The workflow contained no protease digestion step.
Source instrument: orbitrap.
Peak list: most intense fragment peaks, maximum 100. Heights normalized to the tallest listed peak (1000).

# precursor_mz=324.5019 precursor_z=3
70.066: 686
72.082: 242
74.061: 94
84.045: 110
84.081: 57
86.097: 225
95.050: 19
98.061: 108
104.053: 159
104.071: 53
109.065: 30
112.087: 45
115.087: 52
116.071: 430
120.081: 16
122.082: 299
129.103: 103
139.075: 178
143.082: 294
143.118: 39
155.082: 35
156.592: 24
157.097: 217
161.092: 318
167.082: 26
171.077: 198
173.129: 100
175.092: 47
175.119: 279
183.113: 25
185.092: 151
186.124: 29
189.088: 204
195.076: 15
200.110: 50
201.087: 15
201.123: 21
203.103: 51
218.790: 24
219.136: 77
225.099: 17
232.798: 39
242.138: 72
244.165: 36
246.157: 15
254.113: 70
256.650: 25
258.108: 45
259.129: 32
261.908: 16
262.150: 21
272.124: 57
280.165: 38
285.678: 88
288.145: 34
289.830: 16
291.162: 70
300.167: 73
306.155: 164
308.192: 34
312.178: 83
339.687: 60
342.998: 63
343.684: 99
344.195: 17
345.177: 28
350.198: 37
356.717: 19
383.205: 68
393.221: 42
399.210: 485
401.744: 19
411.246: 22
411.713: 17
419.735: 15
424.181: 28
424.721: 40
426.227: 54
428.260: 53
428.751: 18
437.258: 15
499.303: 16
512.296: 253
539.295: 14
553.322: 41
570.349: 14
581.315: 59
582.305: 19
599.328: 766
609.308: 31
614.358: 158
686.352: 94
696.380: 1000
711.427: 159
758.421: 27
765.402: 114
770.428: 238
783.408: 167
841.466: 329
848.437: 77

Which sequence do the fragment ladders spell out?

For precursor m/z 324.5019 and charge 3+: neutral mass 970.484 Da.

The y ions, taken from the C-terminus, build up from water plus a proton (19.018):
y1 175.119: +156.101 = R
y2 312.178: +137.059 = H
y3 399.210: +87.032 = S
y4 512.296: +113.086 = L/I
y5 599.328: +87.032 = S
y6 696.380: +97.052 = P
y7 783.408: +87.028 = S
Remainder from the last y ion to MH+: 188.08 = a gap consistent with S + T

Reading, N- to C-terminus: [188.08]SPSLSHR (unresolved stretches are given as masses). Read L as L or I.

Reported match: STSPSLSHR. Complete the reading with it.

Gap 188.08 -> ST (188.080)
Peptide mass: 970.483 Da (calculated).

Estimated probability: 99%
Peak labels: imm P at 70.07, imm T at 74.06, imm L/I at 86.10, imm R-NH3 at 112.09, y2++ at 156.59, internal-SP-CO at 157.10, a2+ at 161.09, internal-SP-H2O at 167.08, b2-H2O+ at 171.08, internal-SL-CO at 173.13, y1+ at 175.12, internal-SL-H2O at 183.11, internal-SP at 185.09, b2+ at 189.09, y3++ at 200.11, internal-SL at 201.12, internal-SH at 225.10, y6+++ at 232.80, internal-SPS-H2O at 254.11, y4++ at 256.65, b3-H2O+ at 258.11, internal-SPS at 272.12, y5-H2O++ at 291.16, y5++ at 300.17, y2+ at 312.18, y6-H2O++ at 339.69, y7-H2O++ at 383.21, y3+ at 399.21, y4+ at 512.30, y5-H2O+ at 581.32, y5-NH3+ at 582.31, y5+ at 599.33, y6+ at 696.38, y7-H2O+ at 765.40, y7+ at 783.41